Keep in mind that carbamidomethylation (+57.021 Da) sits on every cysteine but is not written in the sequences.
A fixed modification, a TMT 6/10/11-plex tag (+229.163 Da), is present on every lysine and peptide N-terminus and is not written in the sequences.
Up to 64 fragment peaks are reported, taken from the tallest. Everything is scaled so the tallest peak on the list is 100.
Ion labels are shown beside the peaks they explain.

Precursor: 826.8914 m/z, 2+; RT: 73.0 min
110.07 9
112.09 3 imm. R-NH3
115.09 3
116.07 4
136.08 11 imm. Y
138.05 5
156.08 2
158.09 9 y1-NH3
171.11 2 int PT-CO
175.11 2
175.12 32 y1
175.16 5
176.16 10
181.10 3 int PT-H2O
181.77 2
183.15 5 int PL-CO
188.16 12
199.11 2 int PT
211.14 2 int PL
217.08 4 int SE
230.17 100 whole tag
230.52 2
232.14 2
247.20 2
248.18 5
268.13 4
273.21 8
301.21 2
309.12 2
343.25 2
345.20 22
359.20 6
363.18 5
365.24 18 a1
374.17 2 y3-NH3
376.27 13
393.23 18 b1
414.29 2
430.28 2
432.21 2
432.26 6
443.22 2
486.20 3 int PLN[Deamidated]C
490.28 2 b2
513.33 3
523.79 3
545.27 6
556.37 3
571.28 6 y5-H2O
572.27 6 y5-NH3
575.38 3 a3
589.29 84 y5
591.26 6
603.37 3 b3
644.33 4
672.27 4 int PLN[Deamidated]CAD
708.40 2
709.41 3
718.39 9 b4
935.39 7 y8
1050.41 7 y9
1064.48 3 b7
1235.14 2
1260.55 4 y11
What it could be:
* YPLN[Deamidated]CADPTSER - 99%
PTMs: deamidation on N4
Chemical formula: C67[13C]4H110N17[15N]O25S
Calculated monoisotopic mass: 1651.7715 Da
Observed mass: 1651.768 Da
Residues the ladder does not order: C5-D7, P8-E11

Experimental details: The sample is from Homo sapiens. Experimental condition: strain: KKU-213; material: biliary tract cancer cells; extract: whole proteome. Protease used: trypsin. Instrument of acquisition: Q Exactive.